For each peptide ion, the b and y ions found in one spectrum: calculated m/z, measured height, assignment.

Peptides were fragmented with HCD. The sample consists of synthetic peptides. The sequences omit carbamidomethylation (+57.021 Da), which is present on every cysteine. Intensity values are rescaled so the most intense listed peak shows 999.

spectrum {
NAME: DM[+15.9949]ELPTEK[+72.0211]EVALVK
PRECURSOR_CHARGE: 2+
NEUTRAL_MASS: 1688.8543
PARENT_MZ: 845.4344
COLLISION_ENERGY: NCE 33
# m/z	height	label
1427.799	37	y12+
1298.757	62	y11+
1185.672	879	y10+
1088.620	68	y9+
987.572	38	y8+
858.529	54	y7+
658.413	49	y6+
649.882	15	y11++
593.340	78	y10++
529.371	58	y5+
505.196	77	b4+
430.302	87	y4+
392.112	999	b3+
359.265	34	y3+
263.070	670	b2+
246.181	33	y2+
147.113	84	y1+
}

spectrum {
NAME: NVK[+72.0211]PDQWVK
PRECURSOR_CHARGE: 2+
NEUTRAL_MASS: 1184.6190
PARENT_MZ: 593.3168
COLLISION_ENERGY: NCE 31
# m/z	height	label
1039.521	2	b8+
972.515	351	y7+
772.399	999	y6+
675.346	84	y5+
560.319	104	y4+
536.295	11	y8++
520.264	2	b8++
486.761	217	y7++
432.261	129	y3+
414.235	446	b3+
386.703	7	y6++
377.690	6	b6++
338.177	8	y5++
313.661	3	b5++
246.181	24	y2+
214.119	249	b2+
147.113	192	y1+
}

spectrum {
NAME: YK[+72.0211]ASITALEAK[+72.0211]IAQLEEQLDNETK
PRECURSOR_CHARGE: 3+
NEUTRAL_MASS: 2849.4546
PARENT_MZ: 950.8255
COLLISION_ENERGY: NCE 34
# m/z	height	label
1530.765	270	y13+
1417.681	795	y12+
1346.643	383	y11+
1320.705	180	b11+
1237.637	96	b21++
1218.585	626	y10+
1120.589	551	b10+
1105.501	999	y9+
1049.551	315	b9+
976.458	707	y8+
920.509	264	b8+
847.416	325	y7+
807.425	383	b7+
736.388	167	b6+
719.357	444	y6+
660.856	83	b11++
606.273	519	y5+
525.279	128	b9++
522.256	128	b4+
491.246	599	y4+
460.758	159	b8++
435.224	467	b3+
377.203	130	y3+
364.187	611	b2+
248.160	429	y2+
147.113	369	y1+
}

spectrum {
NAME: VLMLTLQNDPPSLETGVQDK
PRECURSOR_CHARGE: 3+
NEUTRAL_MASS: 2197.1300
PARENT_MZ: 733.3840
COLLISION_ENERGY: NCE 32
# m/z	height	label
1285.627	40	y12+
1170.600	350	y11+
1125.597	27	b10+
1073.547	271	y10+
1028.544	148	b9+
976.495	217	y9+
913.518	10	b8+
889.463	167	y8+
799.475	48	b7+
776.378	251	y7+
764.368	20	y14++
671.416	49	b6+
647.336	504	y6+
643.317	28	y12++
585.804	999	y11++
558.332	106	b5+
546.288	183	y5+
537.277	319	y10++
489.267	13	y4+
457.284	60	b4+
445.235	43	y8++
390.198	213	y3+
344.200	221	b3+
213.160	670	b2+
147.113	862	y1+
}

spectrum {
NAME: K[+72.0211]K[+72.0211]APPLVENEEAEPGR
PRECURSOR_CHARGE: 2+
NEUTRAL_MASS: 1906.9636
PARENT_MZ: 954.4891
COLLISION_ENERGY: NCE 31
# m/z	height	label
1707.855	10	y15+
1507.739	204	y14+
1436.702	708	y13+
1339.649	221	y12+
1242.596	64	y11+
1129.512	65	y10+
1030.444	125	y9+
1007.577	29	b8+
901.401	143	y8+
878.535	35	b7+
790.396	18	b13++
787.358	46	y7+
779.466	56	b6+
718.854	999	y13++
690.356	4	b11++
670.328	113	y12++
658.315	52	y6+
529.273	105	y5+
472.277	537	b3+
458.236	94	y4+
401.239	500	b2+
329.193	500	y3+
232.140	48	y2+
175.119	125	y1+
}

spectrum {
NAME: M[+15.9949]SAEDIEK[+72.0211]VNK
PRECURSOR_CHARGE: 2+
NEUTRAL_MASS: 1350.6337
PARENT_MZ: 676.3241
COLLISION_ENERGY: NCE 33
# m/z	height	label
1204.606	206	y10+
1117.573	386	y9+
1046.536	598	y8+
917.494	666	y7+
802.467	374	y6+
689.383	712	y5+
560.340	452	y4+
550.181	114	b5+
435.154	83	b4+
360.224	347	y3+
306.112	491	b3+
261.156	789	y2+
235.075	999	b2+
147.113	617	y1+
}

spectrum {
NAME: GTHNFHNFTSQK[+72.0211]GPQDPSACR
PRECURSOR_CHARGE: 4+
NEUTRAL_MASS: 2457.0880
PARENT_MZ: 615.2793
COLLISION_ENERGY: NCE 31
# m/z	height	label
1528.693	108	b13+
1271.555	37	b11+
1143.497	115	b10+
1056.465	148	b9+
987.431	258	y9+
955.417	160	b8+
930.410	166	y8+
882.902	79	y15++
877.406	174	b15++
833.357	490	y7+
825.881	26	y14++
813.376	54	b14++
808.349	147	b7+
764.850	325	b13++
736.339	331	b12++
694.306	29	b6+
636.281	330	b11++
634.623	85	y16+++
590.271	116	y5+
585.273	206	b15+++
572.252	205	b10++
528.736	342	b9++
494.219	113	y9++
406.187	18	y3+
404.678	49	b7++
347.656	51	b6++
296.135	309	b3+
279.127	457	b5++
175.119	999	y1+
159.076	29	b2+
}

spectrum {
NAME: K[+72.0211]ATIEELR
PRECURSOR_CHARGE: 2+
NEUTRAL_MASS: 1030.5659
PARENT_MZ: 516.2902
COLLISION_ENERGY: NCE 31
# m/z	height	label
831.457	398	y7+
760.420	999	y6+
659.372	279	y5+
546.288	247	y4+
429.234	26	b7++
417.246	123	y3+
373.208	237	b3+
330.190	68	y5++
288.203	148	y2+
272.160	374	b2+
175.119	276	y1+
}

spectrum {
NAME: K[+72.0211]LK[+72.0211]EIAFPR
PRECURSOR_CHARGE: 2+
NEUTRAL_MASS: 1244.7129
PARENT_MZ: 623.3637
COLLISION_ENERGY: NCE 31
# m/z	height	label
1071.609	44	b8+
1045.604	298	y8+
932.520	999	y7+
756.450	14	b5+
732.404	633	y6+
643.366	150	b4+
603.361	415	y5+
536.308	14	b8++
523.306	14	y8++
514.324	281	b3+
490.277	338	y4+
466.764	12	y7++
419.240	279	y3+
322.187	22	b4++
314.207	197	b2+
272.172	325	y2+
175.119	257	y1+
}

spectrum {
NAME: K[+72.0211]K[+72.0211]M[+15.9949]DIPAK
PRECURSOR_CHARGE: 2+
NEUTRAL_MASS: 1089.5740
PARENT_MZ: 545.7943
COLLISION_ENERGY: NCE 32
# m/z	height	label
944.476	24	b7+
890.465	143	y7+
873.439	3	b6+
776.386	152	b5+
690.349	193	y6+
663.302	280	b4+
548.275	89	b3+
543.314	17	y5+
445.736	23	y7++
428.287	192	y4+
401.239	281	b2+
315.203	999	y3+
218.150	379	y2+
147.113	515	y1+
}

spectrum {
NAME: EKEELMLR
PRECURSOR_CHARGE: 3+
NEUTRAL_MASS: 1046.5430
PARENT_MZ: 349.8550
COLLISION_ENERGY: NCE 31
# m/z	height	label
790.413	1	y6+
760.355	1	b6+
661.370	1	y5+
629.314	27	b5+
532.328	129	y4+
516.230	44	b4+
459.758	39	y7++
419.243	999	y3+
387.187	24	b3+
288.203	967	y2+
266.667	2	y4++
258.619	5	b4++
258.145	51	b2+
210.125	68	y3++
175.119	706	y1+
144.605	8	y2++
}

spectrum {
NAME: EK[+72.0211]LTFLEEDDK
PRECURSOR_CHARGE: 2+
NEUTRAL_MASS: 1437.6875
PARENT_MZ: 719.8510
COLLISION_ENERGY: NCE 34
# m/z	height	label
1109.536	941	y9+
996.452	999	y8+
895.404	677	y7+
748.336	653	y6+
635.252	570	y5+
544.298	38	b4+
506.209	485	y4+
443.250	133	b3+
377.167	294	y3+
330.166	588	b2+
262.140	409	y2+
147.113	250	y1+
}

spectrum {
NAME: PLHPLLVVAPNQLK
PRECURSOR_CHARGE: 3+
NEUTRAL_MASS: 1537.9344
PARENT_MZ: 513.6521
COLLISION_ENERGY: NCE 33
# m/z	height	label
981.609	15	y9+
940.598	18	b9+
869.561	117	b8+
868.525	67	y8+
770.492	504	b7+
769.457	296	y7+
671.424	524	b6+
670.388	413	y6+
599.351	999	y5+
558.340	335	b5+
502.298	156	y4+
445.256	30	b4+
388.255	60	y3+
385.750	79	b7++
348.203	410	b3+
336.216	156	b6++
335.698	32	y6++
300.179	287	y5++
279.674	109	b5++
260.197	26	y2+
211.144	60	b2+
147.113	39	y1+
}

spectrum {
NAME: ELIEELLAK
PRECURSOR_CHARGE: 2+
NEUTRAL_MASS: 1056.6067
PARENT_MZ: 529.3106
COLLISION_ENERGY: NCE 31
# m/z	height	label
928.571	26	y8+
911.508	3	b8+
815.487	561	y7+
727.387	34	b6+
702.403	999	y6+
614.303	47	b5+
573.361	420	y5+
485.261	187	b4+
464.789	10	y8++
444.318	280	y4+
408.247	130	y7++
356.218	72	b3+
331.234	172	y3+
243.134	624	b2+
218.150	460	y2+
147.113	268	y1+
}